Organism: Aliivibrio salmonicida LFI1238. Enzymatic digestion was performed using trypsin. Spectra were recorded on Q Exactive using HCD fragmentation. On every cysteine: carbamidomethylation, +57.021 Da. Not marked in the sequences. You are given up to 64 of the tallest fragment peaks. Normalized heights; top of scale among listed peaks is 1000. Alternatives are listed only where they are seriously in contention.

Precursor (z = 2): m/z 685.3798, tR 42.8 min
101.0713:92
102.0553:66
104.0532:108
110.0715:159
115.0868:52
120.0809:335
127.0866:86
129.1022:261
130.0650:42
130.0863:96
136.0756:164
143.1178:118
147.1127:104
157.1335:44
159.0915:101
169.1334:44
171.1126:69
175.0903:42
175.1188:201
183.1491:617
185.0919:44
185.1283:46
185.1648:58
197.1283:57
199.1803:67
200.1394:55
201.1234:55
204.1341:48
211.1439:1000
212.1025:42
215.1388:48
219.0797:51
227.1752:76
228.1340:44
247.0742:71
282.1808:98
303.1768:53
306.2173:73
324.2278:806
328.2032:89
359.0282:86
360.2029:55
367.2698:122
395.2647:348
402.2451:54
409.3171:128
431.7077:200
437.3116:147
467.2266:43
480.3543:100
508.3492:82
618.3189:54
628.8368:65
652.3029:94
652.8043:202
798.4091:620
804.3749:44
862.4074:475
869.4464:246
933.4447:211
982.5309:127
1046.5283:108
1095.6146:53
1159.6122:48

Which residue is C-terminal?
Arginine [R].

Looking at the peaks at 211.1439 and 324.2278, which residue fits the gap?
The separation is 113.0839, consistent with leucine or isoleucine (L/I) at residue mass 113.0841.

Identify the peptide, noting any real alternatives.
* LPLLAPM[Oxidation]SEVAGR [99%]

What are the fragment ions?
immonium E = 102.06, immonium M = 104.05, int VA-CO = 143.12, int LA-CO = 157.13, int VA = 171.11, y1 = 175.12, a2 = 183.15, int LA = 185.13, int LL-CO = 199.18, b2 = 211.14, int LL = 227.18, int VAG = 228.13, int LAP = 282.18, y3 = 303.18, b3-H2O = 306.22, b3 = 324.23, int PLLA = 395.26, y4 = 402.25, a4 = 409.32, y8 2+ = 431.71, b4 = 437.31, y9 2+ = 467.23, a5 = 480.35, b5 = 508.35, y6 = 618.32, y12 2+ = 628.84, y8-CH4SO = 798.41, y8 = 862.41, y9-CH4SO = 869.45, y9 = 933.44, y10-CH4SO = 982.53, y10 = 1046.53, y11-CH4SO = 1095.61, y11 = 1159.61

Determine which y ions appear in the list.
y1, y3, y4, y6, y8, y9, y10, y11 and y12.

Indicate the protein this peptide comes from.
Alanine dehydrogenase (aladh, B6ENN0), residues 127 to 139.